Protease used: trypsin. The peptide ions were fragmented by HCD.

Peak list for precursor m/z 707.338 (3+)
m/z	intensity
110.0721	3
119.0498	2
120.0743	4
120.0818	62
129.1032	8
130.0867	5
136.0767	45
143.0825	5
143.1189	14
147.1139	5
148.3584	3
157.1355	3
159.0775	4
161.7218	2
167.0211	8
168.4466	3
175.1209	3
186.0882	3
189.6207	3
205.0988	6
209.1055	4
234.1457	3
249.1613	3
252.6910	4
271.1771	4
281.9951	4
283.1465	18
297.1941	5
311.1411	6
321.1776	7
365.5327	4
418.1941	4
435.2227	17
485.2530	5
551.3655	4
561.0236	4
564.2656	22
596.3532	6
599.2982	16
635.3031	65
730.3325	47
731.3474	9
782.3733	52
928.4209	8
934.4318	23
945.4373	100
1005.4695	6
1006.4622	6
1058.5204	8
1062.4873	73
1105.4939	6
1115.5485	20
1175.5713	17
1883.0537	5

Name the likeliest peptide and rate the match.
{"HAYIGGMFGAGIYFAENSSK": "confident"}

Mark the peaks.
110.07 [imm. H], 120.08 [imm. F], 129.10 [y1-H2O], 130.09 [y1-NH3], 136.08 [imm. Y], 147.11 [y1], 186.09 [internal-GAG], 205.10 [internal-FG], 209.11 [b2], 234.15 [y2], 283.15 [internal-YF-CO], 311.14 [internal-YF], 321.18 [y3], 418.19 [y4-NH3], 435.22 [y4], 485.25 [b4], 564.27 [y5], 599.30 [b6], 635.30 [y6], 730.33 [b7], 782.37 [y7], 934.43 [b9], 945.44 [y8], 1005.47 [b10], 1058.52 [y9], 1062.49 [b11], 1115.55 [y10], 1175.57 [b12]

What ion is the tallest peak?
Ion y8 is the peak at m/z 945.4373: the last 8 residues (YFAENSSK), charge 1+.

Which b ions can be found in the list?
b2, b4, b6, b7, b9, b10, b11 and b12.

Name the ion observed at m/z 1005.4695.
It is b10 at m/z 1005.4695: the first 10 residues (HAYIGGMFGA), charge 1+.